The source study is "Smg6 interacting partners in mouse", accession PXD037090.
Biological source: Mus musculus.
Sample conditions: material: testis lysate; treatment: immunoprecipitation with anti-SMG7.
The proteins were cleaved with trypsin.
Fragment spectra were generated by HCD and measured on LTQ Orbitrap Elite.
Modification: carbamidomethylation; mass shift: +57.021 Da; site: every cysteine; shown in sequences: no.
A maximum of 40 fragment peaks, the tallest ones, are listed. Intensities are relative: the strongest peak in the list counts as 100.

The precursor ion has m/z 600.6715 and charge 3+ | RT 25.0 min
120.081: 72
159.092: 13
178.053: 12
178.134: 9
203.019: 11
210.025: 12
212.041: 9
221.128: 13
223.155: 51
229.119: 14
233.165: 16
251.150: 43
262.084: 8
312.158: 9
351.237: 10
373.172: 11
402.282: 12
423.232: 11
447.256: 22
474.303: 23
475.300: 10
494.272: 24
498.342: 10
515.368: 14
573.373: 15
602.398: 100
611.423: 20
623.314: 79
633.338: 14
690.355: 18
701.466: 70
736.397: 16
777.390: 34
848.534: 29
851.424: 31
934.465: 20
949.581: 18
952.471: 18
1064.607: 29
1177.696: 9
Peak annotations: 120.08 (imm. F) | 223.16 (a2) | 229.12 (internal ID) | 251.15 (b2) | 312.16 (b6^2) | 351.24 (y6^2) | 373.17 (internal TAAE) | 402.28 (y3) | 423.23 (b4) | 447.26 (internal FVSL) | 475.30 (y8^2) | 494.27 (b5) | 498.34 (y4-NH3) | 515.37 (y4) | 602.40 (y5) | 623.31 (b6) | 701.47 (y6) | 736.40 (b7) | 848.53 (y7) | 851.42 (b8) | 934.47 (b9-H2O) | 949.58 (y8) | 952.47 (b9) | 1064.61 (y9) | 1177.70 (y10)
Peptide call: HITAAEIDTFVSLVRK (confidence 99%)
Bonds covered: 11 of 15
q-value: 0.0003
Organism: Mus musculus
Observed mass: 1798.993 Da
Residues whose order the peaks leave open: H1-I2, T3-A4, V14-K16